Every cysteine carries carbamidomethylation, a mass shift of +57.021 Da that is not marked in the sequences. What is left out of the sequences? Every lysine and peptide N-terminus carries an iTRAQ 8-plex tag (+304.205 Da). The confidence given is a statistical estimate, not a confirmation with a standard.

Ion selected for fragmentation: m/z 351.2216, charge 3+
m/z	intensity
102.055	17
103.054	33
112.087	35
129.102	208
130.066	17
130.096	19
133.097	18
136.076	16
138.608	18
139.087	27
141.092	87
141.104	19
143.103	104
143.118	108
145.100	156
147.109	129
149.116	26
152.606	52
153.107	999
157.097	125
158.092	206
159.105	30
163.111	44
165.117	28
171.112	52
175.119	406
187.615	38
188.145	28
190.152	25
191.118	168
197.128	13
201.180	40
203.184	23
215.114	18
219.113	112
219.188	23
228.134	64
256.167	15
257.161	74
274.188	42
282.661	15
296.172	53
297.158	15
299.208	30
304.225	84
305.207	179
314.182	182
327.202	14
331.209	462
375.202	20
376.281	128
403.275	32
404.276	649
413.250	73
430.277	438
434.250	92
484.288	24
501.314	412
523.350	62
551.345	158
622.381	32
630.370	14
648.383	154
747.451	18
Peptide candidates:
* VFAVGVR (confidence 99%)
Molecular formula: C42[13C]7H82N13[15N]O11; Monoisotopic mass: 1050.6493 Da; Matched intensity: 52%; Backbone bonds with an ion: 6 of 6; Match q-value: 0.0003; Neutral mass: 1050.643 Da
Labelled peaks: 331.209 y3, 430.277 y4, 501.314 y5, 175.119 y1, 129.102 internal-VG-CO, 158.092 y1-NH3, 314.182 y3-NH3, 191.118 internal-FA-CO, 551.345 b2, 648.383 y6, 157.097 internal-VG, 219.113 internal-FA, 143.118 internal-AV-CO, 257.161 y2-NH3, 413.250 y4-NH3, 228.134 internal-AVG, 523.350 a2, 171.112 internal-AV, 274.188 y2, 112.087 immonium R-NH3, 622.381 b3, 484.288 y5-NH3, 375.202 internal-FAVG, 256.167 internal-VGV, 327.202 internal-AVGV

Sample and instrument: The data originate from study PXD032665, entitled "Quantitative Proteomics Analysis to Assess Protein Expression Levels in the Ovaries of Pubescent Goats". Organism of origin: Capra hircus. Sample details: strain: Anhui white goat; material: ovary; itraq mix: prepubertal and pubertal ovaries. Protease: trypsin. Spectra were acquired on Q Exactive HF.